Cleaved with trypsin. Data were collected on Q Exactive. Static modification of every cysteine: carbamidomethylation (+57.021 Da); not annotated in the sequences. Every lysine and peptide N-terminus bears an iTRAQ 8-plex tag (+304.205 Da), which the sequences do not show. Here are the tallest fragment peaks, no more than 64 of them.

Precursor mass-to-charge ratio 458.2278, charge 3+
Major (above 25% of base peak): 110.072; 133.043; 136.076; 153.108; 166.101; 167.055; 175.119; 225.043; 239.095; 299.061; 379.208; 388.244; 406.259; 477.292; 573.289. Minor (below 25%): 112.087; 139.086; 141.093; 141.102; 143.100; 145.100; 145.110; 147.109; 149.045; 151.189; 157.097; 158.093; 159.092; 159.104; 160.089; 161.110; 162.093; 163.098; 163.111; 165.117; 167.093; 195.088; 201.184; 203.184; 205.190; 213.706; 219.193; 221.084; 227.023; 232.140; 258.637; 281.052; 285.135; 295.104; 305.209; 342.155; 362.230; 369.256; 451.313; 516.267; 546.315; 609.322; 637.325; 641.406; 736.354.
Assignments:
110.072  H immonium
112.087  R-17 immonium
133.043  C(cam) immonium
136.076  Y immonium
158.093  y1-17
175.119  y1
232.140  y2
258.637  y4^2
342.155  internal-GHF
379.208  y3
406.259  b1
477.292  b2
516.267  y4
573.289  y5
637.325  b3
736.354  y6
Call: TACYGHFGR
Confidence: 99%
Chemical formula: C53[13C]7H89N18[15N]O16S
Share of listed intensity explained: 37%
Bonds covered: 8 of 8
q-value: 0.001
Residues the ladder does not order: none